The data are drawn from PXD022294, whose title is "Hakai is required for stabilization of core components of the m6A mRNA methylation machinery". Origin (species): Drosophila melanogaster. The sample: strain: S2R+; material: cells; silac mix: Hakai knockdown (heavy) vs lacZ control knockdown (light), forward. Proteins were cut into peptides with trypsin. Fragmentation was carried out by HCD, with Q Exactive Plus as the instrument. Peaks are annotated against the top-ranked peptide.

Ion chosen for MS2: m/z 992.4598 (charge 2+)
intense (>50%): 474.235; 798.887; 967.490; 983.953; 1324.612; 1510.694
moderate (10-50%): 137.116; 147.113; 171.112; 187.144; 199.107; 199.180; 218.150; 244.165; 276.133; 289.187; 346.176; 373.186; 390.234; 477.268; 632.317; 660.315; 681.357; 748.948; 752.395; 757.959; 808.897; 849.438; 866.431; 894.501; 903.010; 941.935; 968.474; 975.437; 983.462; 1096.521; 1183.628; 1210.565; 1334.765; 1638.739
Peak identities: y13+ 1324.612; prec-NH3++ 983.953; y14+ 1510.694; b4+ 474.235; y10+ 967.490; y7+ 681.357; y1+ 147.113; y5+ 477.268; y12+ 1210.565; prec-H2O++ 983.462; y8+ 752.395; y17++ 941.935; y11+ 1096.521; b3+ 346.176; y2+ 218.150; y3+ 289.187; b5+ 660.315; int(PFQ) 373.186; a5+ 632.317; y9+ 866.431; a2+ 171.112; int(FQ) 276.133; y4+ 390.234; b2+ 199.107; y15+ 1638.739
Top candidate: TPFQWNNETNAGFSTAAK
Match confidence: 90%
Mods: none
Explained intensity: 73%
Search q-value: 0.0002